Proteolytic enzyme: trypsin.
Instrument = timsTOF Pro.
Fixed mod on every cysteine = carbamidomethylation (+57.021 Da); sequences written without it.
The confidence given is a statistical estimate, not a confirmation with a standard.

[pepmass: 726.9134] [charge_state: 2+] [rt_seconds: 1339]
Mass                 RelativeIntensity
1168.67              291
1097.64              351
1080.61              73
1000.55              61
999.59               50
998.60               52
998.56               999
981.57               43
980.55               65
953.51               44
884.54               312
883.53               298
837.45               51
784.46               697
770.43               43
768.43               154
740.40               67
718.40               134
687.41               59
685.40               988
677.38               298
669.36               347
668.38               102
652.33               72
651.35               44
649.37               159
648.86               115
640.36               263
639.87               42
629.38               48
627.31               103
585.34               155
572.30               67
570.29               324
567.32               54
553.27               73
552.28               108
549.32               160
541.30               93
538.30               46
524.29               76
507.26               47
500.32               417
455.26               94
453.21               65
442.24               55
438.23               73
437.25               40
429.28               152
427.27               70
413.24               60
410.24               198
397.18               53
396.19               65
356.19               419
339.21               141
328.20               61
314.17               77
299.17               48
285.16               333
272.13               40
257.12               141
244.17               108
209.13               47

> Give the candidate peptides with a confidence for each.
VGQAVDVVGQAGKPK
Confidence: confident
Close rivals: none close

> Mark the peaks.
244.17 y2; 429.28 y4; 500.32 y5; 685.40 y7; 784.46 y8; 883.53 y9; 998.56 y10; 1097.64 y11; 549.32 y11²⁺; 1168.67 y12; 648.86 y13²⁺; 677.38 y14²⁺; 285.16 b3; 356.19 b4; 455.26 b5; 570.29 b6; 669.36 b7; 768.43 b8; 953.51 b10; 668.38 y7-NH3; 980.55 y10-H2O; 1080.61 y11-NH3; 639.87 y13-H2O²⁺; 640.36 y13-NH3²⁺; 437.25 b5-H2O; 438.23 b5-NH3; 552.28 b6-H2O; 553.27 b6-NH3; 651.35 b7-H2O; 652.33 b7-NH3; 328.20 a4; 427.27 a5; 718.40 precursor-NH3²⁺; 257.12 internal GQA; 299.17 internal QAV; 314.17 internal VDV; 413.24 internal VDVV; 649.37 y13²⁺+i; 884.54 y9+i

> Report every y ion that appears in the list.
y2, y4, y5, y7, y8, y9, y10, y11, y12, y13 and y14.

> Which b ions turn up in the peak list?
b3, b4, b5, b6, b7, b8 and b10.

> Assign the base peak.
m/z 998.56 is y10: the last 10 residues (DVVGQAGKPK), charge 1+.

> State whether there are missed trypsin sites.
Missed sites: 0.